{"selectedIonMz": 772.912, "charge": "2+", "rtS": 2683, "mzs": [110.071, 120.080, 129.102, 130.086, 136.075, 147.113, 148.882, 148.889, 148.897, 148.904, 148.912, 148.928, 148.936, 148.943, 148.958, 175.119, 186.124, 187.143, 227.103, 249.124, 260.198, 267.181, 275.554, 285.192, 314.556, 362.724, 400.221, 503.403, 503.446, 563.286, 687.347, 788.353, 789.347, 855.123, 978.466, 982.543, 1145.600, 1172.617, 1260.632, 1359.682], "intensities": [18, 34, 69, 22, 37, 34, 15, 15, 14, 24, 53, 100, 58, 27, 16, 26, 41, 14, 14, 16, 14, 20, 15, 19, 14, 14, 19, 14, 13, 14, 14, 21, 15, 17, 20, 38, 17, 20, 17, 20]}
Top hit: GKVDYPIAFMYIK
Estimated probability: 0.99
Modified residues: none | Chemical formula: C75H113N15O18S | Theoretical neutral mass: 1543.8109 Da | Explained intensity: 41% | Order taken from the database: G1-K2, P6-Y11
Annotated peaks: F immonium at 120.08; y1-H2O at 129.10; y1-NH3 at 130.09; Y immonium at 136.08; y1 at 147.11; b2 at 186.12; y2 at 260.20; b3-H2O at 267.18; b3 at 285.19; b4 at 400.22; b5 at 563.29; y8 at 982.54; y9 at 1145.60; y10 at 1260.63; y11 at 1359.68

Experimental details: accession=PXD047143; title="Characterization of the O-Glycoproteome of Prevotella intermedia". organism=Prevotella intermedia ATCC 25611 = DSM 20706. Recorded for this sample: strain: ATCC 25611. The digest was prepared with trypsin. Which instrument? Orbitrap Fusion Lumos.